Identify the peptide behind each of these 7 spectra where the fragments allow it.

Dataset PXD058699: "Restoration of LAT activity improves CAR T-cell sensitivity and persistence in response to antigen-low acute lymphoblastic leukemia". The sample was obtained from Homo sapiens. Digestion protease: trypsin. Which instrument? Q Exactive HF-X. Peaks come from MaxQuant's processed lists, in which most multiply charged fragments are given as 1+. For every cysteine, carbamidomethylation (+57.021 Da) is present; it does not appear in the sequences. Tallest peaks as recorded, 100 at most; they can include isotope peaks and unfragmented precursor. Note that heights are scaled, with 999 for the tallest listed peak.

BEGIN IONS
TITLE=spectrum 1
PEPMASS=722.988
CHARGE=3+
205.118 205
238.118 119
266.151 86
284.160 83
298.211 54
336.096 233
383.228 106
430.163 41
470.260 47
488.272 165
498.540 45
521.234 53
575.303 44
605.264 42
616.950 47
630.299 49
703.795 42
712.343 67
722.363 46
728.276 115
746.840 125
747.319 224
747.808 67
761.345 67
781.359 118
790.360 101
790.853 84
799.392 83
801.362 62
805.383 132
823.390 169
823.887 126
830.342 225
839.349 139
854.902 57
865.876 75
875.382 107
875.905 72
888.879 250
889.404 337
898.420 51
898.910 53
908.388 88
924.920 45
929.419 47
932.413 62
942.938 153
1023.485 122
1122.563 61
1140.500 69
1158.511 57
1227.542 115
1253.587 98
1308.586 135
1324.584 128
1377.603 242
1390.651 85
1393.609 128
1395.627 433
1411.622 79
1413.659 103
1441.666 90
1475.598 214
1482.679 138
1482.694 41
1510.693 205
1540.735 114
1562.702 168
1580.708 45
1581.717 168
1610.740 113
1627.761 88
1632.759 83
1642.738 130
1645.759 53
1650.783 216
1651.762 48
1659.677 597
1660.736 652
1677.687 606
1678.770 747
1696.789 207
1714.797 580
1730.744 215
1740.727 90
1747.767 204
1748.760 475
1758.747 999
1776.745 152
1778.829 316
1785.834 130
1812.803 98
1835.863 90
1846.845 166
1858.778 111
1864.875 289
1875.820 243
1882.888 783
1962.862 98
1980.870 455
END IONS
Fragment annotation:
205.118,y2
266.151,internal-PSV-H2O
284.160,internal-PSV
336.096,internal-PAS(+79.97)
383.228,internal-PSVV
470.260,y5-H2O
488.272,y5
575.303,y6
799.392,y8
823.390,y16++
823.887,y16++ isotope
1023.485,y10
1122.563,y11
1253.587,y12
1390.651,y13
1580.708,b16-H3PO4
1581.717,b16-H3PO4 isotope
1627.761,y16-H2O
1645.759,y16
1714.797,y17-H3PO4
1785.834,y18-H3PO4
1882.888,y19-H3PO4
1962.862,y19-H2O
1980.870,y19
Rank 1: GQPAS(+79.97)PSAHMVSHSHSPSVVS picked at isotope +1
How sure: 98%
Chemical formula: C87H137N28O33PS; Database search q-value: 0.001

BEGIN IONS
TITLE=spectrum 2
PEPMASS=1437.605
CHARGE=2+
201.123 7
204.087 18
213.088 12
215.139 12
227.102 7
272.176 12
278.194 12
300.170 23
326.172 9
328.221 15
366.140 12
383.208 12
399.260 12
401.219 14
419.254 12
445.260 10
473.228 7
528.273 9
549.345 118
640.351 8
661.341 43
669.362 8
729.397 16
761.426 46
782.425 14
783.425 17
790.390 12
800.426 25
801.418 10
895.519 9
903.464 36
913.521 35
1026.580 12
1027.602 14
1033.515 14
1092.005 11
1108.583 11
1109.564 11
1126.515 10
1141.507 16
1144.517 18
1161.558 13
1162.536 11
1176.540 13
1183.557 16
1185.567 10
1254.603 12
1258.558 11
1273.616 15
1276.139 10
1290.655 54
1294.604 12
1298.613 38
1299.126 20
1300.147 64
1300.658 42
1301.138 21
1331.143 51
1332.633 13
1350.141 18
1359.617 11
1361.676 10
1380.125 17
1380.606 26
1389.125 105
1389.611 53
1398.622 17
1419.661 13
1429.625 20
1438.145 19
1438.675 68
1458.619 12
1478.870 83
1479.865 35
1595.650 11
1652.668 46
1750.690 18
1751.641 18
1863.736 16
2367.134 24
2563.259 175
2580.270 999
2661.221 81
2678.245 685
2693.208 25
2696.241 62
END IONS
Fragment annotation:
215.139,b2
328.221,b3
399.260,b4
445.260,y3
640.351,b6-H2O
661.341,y5
729.397,b7
782.425,b8-H2O
790.390,y6
800.426,b8
895.519,b9-H2O
903.464,y7
913.521,b9
1144.517,y9-NH3
1161.558,y9
1359.617,y11-H3PO4
1863.736,y15-H3PO4
Rank 1: TLLAMQAALLGS(+79.97)S(+79.97)S(+79.97)EEELESENRR
How sure: 85%
Other contenders: something else (prob. 15%)
Chemical formula: C108H187N32O51P3S; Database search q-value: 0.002

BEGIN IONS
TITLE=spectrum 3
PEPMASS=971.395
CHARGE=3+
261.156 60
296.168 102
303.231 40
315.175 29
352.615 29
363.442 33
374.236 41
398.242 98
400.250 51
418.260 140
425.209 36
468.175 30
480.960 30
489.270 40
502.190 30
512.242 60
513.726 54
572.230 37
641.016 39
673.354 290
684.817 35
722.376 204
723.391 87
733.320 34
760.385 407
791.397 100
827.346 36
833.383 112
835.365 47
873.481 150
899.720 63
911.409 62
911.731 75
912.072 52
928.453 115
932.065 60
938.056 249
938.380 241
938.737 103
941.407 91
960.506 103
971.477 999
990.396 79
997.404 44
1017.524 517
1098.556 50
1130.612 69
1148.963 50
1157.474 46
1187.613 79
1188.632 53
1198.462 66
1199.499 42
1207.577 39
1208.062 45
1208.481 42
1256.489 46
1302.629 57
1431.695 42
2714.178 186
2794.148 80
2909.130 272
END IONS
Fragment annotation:
261.156,y2
374.236,y3
489.270,y4
673.354,y6
760.385,y7
873.481,y8
938.737,precursor-H3PO4+++
960.506,y9
1017.524,y10
1130.612,y11
1187.613,y12
1302.629,y13
1431.695,y14
Rank 1: S(+79.97)S(+79.97)QGTESGKDSEQEN(+0.98)GLGSLSPSDLNK
How sure: 85%
Other contenders: something else (prob. 15%)
Chemical formula: C109H180N32O57P2

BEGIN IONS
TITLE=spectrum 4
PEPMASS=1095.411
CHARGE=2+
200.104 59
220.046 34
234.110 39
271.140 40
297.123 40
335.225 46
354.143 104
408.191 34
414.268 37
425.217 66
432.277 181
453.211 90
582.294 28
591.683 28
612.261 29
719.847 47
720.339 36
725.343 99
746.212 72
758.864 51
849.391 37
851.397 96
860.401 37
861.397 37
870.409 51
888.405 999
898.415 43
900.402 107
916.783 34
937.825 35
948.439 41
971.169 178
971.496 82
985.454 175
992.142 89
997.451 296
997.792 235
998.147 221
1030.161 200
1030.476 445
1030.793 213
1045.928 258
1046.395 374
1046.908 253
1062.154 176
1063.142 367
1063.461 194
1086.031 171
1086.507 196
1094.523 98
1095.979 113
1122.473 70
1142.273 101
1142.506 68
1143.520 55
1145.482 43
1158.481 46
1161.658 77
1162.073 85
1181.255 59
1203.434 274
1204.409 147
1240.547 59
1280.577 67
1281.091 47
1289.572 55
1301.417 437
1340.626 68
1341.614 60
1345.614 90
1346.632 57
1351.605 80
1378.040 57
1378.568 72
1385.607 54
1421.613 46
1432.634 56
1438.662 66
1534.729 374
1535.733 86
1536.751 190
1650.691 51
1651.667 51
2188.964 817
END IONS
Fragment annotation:
612.261,b5
725.343,b6
746.212,y6
870.409,b7-H2O
888.405,b7
985.454,b8
1045.928,precursor-H3PO4++
1203.434,y11-H3PO4
1301.417,y11
1345.614,b12-H3PO4
Rank 1: SYSHHLYPPPPS(+79.97)PCT(+79.97)DSS picked at isotope +1
How sure: 35%
Other contenders: SYSHHLYPPPPS(+79.97)PCTDS(+79.97)S picked at isotope +1 (prob. 25%); something else (prob. 40%)

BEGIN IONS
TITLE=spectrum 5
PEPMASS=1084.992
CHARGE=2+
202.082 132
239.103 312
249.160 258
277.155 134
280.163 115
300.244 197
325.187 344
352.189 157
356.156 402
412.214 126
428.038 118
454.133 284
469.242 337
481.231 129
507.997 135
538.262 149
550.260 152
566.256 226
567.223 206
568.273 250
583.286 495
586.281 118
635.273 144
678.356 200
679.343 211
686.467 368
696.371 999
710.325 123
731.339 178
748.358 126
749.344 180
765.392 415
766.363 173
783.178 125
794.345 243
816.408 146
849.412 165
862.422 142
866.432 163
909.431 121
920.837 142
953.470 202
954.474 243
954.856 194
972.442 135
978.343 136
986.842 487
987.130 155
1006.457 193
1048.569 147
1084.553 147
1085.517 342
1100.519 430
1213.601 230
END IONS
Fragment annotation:
239.103,y2
325.187,internal-PIN
352.189,y3
356.156,b4-H3PO4
454.133,b4
469.242,b5-H3PO4
567.223,b5
583.286,b6-H3PO4
586.281,internal-PINSSS
696.371,b7-H3PO4
794.345,b7
1100.519,y10
Rank 1: S(+79.97)TGQLNLSTSPINSSSYLGY
How sure: 55%
Other contenders: ST(+79.97)GQLNLSTSPINSSSYLGY (prob. 35%)

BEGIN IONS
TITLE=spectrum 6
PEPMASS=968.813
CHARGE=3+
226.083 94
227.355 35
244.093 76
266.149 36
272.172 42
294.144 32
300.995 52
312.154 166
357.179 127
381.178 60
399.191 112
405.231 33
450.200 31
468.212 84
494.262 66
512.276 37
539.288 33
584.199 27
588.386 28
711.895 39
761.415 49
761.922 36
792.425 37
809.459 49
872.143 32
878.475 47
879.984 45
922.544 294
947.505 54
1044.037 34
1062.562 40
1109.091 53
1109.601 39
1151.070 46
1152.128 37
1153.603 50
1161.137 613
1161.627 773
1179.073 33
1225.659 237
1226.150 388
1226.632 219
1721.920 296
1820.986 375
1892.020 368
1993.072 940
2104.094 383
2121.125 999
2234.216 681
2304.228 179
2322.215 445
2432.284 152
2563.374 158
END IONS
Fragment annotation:
244.093,b3-H3PO4
272.172,y2
357.179,b4-H3PO4
405.231,y6++
539.288,y9-NH3++
584.199,b5
711.895,y12++
761.415,y13++
761.922,y13++ isotope
792.425,y6-NH3
809.459,y6
922.544,y7
1109.091,y20-NH3++
1109.601,y20-NH3++ isotope
1152.128,y21-H2O++
1161.137,y21++
1225.659,y22++
1721.920,y15
1820.986,y16
1892.020,y17
1993.072,y18
2104.094,y19-NH3
2121.125,y19
2234.216,y20
2304.228,y21-NH3
2432.284,y22-H2O
2563.374,y23
Rank 1: SS(+79.97)SLESLQTAVAEVTLNGDIPFHRPR
How sure: 45%
Other contenders: SSS(+79.97)LESLQTAVAEVTLNGDIPFHRPR (prob. 35%); S(+79.97)SSLESLQTAVAEVTLNGDIPFHRPR (prob. 20%)

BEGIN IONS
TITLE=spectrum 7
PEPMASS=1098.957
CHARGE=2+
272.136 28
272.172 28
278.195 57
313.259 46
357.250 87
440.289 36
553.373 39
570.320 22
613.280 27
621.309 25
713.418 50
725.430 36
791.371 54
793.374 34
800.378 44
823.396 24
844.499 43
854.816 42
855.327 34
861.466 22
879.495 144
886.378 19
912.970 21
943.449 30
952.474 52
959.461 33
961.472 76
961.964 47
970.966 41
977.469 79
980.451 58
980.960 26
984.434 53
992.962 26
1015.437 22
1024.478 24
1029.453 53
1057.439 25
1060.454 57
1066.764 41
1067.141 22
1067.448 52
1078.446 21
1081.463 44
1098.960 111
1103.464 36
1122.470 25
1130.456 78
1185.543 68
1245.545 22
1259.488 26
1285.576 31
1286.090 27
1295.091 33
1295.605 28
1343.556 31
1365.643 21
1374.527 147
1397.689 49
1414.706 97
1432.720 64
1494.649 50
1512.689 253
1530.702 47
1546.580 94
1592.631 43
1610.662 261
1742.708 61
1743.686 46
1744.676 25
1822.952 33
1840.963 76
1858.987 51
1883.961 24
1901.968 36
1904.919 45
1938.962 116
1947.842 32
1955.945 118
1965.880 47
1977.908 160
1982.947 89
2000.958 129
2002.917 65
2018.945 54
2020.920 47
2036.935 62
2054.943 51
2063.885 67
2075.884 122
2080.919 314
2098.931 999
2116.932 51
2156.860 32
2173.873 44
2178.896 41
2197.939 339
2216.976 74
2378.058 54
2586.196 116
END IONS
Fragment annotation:
272.136,b2
357.250,y3
440.289,y4-H3PO4
553.373,y5-H3PO4
725.430,y7-H3PO4
823.396,y7
886.378,b7
1015.437,b8
1067.448,y9
1098.960,precursor++
1130.456,b9
1259.488,b10
1374.527,b11
1546.580,b13
1742.708,b15-H3PO4
Rank 1: RDHANYEEDEN(+0.98)GDIT(+79.97)PIK
How sure: 80%
Other contenders: something else (prob. 20%)